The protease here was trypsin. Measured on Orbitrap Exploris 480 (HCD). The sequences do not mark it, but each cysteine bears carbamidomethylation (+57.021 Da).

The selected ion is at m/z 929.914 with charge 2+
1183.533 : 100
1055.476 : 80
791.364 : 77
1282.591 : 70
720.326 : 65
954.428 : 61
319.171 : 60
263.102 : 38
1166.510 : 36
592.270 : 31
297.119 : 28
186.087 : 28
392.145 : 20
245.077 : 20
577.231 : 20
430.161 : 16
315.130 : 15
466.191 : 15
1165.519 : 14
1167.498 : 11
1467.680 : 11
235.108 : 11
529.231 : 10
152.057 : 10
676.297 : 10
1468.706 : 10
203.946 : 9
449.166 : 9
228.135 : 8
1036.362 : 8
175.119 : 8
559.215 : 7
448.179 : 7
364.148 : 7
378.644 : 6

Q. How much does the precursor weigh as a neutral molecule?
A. 1857.813 Da, which is the difference m/z − 1.00728 multiplied by 2.

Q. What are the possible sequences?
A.
  FDEGQVQTYAGAGTDSGR, probability 99%

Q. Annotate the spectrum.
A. {"y1": 175.119, "internal-GQ": 186.087, "internal-QV": 228.135, "a2": 235.108, "internal-DE": 245.077, "b2": 263.102, "internal-EGQ-H2O": 297.119, "internal-EGQ": 315.130, "y3": 319.171, "a3": 364.148, "b3": 392.145, "b4": 449.166, "b5-H2O": 559.215, "b5": 577.231, "y6": 592.270, "b6": 676.297, "y8": 720.326, "y9": 791.364, "y10": 954.428, "y11": 1055.476, "y12-H2O": 1165.519, "y12-NH3": 1166.510, "y12": 1183.533, "y13": 1282.591, "y15": 1467.680}